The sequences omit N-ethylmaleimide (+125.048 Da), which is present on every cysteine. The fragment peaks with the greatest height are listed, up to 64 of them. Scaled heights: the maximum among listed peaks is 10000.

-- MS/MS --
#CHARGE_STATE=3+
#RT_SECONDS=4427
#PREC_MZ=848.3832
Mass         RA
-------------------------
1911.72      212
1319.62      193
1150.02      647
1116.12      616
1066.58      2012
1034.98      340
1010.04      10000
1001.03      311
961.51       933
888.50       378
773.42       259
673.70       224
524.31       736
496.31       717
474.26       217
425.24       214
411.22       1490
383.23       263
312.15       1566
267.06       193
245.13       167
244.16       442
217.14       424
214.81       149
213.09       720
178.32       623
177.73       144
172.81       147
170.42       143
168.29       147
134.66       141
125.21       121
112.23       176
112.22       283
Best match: MLDDGEYSDVVSWGHDGSTFVVK
P(correct): 60%
Neutral mass: 2542.128 Da
Assigned peaks: 217.14 a2, 245.13 b2, 1034.98 y19²⁺, 1150.02 y21²⁺, 1319.62 y12

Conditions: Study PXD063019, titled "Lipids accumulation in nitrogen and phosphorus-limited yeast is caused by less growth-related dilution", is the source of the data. Species listed for the study: Yarrowia lipolytica and Rhodotorula toruloides. Sample conditions: strain: IFO0880; material: cells; method: label-free data-dependent acquisition, Orbitrap Fusion Lumos. The proteins were cleaved with trypsin. Ions fragmented via HCD.